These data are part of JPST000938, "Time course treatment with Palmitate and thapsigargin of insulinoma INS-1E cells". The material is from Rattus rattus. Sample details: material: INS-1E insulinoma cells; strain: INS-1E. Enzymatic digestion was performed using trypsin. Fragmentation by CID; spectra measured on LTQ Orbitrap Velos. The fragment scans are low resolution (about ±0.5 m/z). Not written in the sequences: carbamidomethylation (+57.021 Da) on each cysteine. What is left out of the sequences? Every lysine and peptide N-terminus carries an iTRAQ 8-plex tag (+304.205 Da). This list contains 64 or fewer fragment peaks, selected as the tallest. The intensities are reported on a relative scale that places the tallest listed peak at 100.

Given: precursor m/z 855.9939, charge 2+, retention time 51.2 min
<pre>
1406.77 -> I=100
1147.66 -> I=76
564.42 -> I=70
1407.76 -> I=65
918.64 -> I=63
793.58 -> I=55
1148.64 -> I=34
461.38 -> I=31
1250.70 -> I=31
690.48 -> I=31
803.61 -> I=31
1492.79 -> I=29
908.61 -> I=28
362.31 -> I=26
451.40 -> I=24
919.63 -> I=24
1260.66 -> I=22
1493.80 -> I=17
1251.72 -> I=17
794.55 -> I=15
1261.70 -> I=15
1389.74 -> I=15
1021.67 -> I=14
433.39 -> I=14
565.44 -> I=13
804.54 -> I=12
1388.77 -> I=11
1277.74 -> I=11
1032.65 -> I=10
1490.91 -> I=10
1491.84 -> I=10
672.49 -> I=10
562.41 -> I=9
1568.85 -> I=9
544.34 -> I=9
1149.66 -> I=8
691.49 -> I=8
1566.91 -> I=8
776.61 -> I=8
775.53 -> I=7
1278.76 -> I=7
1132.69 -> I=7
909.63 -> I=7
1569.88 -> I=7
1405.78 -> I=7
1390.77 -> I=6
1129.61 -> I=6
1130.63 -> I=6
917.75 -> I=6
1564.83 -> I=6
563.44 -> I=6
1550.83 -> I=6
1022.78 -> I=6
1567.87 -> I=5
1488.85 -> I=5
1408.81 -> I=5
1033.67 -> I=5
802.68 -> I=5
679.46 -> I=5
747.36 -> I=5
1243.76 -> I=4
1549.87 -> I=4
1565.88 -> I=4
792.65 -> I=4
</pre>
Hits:
* GVTQIDNDLK, probability 99%
Mass error: -2.4 ppm; Bond coverage: 9 of 9; Order not fixed by the main ion series: none
What each peak is: 362.31 is b1 | 433.39 is a2 or y1-H2O | 451.40 is y1 | 461.38 is b2 | 544.34 is b3-H2O | 562.41 is b3 | 564.42 is y2 | 565.44 is y2 iso1 | 672.49 is b4-H2O | 679.46 is y3 | 690.48 is b4 | 691.49 is b4 iso1 | 776.61 is y4-NH3 | 793.58 is y4 | 794.55 is y4 iso1 | 803.61 is b5 | 804.54 is b5 iso1 | 908.61 is y5 | 909.63 is y5 iso1 | 918.64 is b6 | 919.63 is b6 iso1 | 1021.67 is y6 | 1022.78 is y6 iso1 | 1032.65 is b7 | 1033.67 is b7 iso1 | 1129.61 is b8-H2O | 1132.69 is y7-NH3 | 1147.66 is b8 | 1148.64 is b8 iso1 | 1243.76 is b9-NH3 | 1250.70 is y8 | 1251.72 is y8 iso1 | 1260.66 is b9 | 1261.70 is b9 iso1